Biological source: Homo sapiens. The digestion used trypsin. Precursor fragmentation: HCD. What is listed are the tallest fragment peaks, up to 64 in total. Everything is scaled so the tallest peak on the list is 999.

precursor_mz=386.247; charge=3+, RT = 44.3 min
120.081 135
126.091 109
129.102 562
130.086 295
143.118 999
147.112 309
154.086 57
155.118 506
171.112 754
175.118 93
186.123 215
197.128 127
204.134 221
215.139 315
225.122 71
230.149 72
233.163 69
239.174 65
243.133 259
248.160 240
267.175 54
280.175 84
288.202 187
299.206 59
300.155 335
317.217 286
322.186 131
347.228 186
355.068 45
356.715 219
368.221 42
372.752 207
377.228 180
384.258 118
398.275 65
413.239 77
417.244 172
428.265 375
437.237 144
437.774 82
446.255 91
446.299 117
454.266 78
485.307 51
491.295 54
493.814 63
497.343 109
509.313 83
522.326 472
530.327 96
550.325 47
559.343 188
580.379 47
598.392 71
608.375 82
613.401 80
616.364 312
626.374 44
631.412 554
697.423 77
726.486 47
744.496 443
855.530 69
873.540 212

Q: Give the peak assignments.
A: y1-H2O at 129.102; y1-NH3 at 130.086; a2 at 143.118; y1 at 147.112; b2 at 171.112; internal GK at 186.123; y4-NH3++ at 215.139; internal LE-H2O at 225.122; y2-H2O at 230.149; internal LE at 243.133; y2 at 248.160; internal LGK at 299.206; internal GLE at 300.155; y3 at 347.228; y7++ at 372.752; internal GKVV at 384.258; internal LGKV at 398.275; b4 at 413.239; y8-H2O++ at 428.265; y4 at 446.299; y9++ at 493.814; y10++ at 522.326; y6-H2O at 613.401; y6 at 631.412; y7-H2O at 726.486; y7 at 744.496; y8-H2O at 855.530; y8 at 873.540

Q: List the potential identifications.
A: LGLELGKVVTK
ID confidence: high

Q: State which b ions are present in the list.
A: b2 and b4.

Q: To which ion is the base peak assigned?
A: That peak, m/z 143.118, is a2: the first 2 residues (LG), charge 1+, minus CO.

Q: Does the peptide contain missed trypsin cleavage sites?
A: Missed cleavages: 1; C-terminal to K7.

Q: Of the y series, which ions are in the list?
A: y1, y2, y3, y4, y6, y7, y8, y9 and y10.